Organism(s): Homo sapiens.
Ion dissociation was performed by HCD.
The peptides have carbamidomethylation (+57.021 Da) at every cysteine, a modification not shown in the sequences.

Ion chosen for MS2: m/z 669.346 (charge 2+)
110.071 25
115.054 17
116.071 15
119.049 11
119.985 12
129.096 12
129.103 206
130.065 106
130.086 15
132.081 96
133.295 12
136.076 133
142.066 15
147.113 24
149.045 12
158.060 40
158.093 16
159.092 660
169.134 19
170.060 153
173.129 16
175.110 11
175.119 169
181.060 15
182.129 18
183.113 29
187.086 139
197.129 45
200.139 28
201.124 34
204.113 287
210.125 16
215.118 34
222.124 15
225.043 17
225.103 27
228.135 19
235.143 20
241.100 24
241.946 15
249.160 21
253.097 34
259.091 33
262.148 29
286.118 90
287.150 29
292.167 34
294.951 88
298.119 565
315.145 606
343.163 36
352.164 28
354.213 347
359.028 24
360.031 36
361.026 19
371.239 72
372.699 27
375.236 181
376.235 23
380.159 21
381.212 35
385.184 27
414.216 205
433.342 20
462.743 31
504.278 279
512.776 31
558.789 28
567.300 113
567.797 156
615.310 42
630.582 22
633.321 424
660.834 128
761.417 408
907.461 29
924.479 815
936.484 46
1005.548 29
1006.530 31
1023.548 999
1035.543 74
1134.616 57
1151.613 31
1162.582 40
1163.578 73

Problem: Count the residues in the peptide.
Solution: A total of 10 residues.

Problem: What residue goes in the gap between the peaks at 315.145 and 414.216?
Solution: The difference is 99.071, which corresponds to valine (V), residue mass 99.068.

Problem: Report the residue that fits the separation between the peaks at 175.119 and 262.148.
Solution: The residue matching the gap of 87.029 is serine (S), residue mass 87.032.

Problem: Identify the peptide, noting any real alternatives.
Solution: {"WQVYKEEISR": "99%"}

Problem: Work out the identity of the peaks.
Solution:
| m/z | ion |
|---|---|
| 136.076 | immonium Y |
| 158.093 | y1-17 |
| 159.092 | immonium W |
| 173.129 | internal IS-28 |
| 175.119 | y1 |
| 183.113 | internal IS-18 |
| 200.139 | internal QV-28 |
| 201.124 | internal IS |
| 228.135 | internal QV |
| 259.091 | internal EE |
| 262.148 | y2 |
| 287.150 | a2 |
| 292.167 | internal YK |
| 298.119 | b2-17 |
| 315.145 | b2 |
| 372.699 | y6-17^2 |
| 375.236 | y3 |
| 381.212 | y6^2 |
| 414.216 | b3 |
| 462.743 | y7^2 |
| 504.278 | y4 |
| 567.300 | y9-18^2 |
| 567.797 | y9-17^2 |
| 615.310 | y5-18 |
| 633.321 | y5 |
| 660.834 | precursor-17^2 |
| 761.417 | y6 |
| 907.461 | y7-17 |
| 924.479 | y7 |
| 1006.530 | y8-17 |
| 1023.548 | y8 |
| 1151.613 | y9 |
| 1163.578 | b9 |

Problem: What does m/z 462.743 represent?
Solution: The ion at m/z 462.743 is y7^2, corresponding to the last 7 residues (YKEEISR), charge 2+.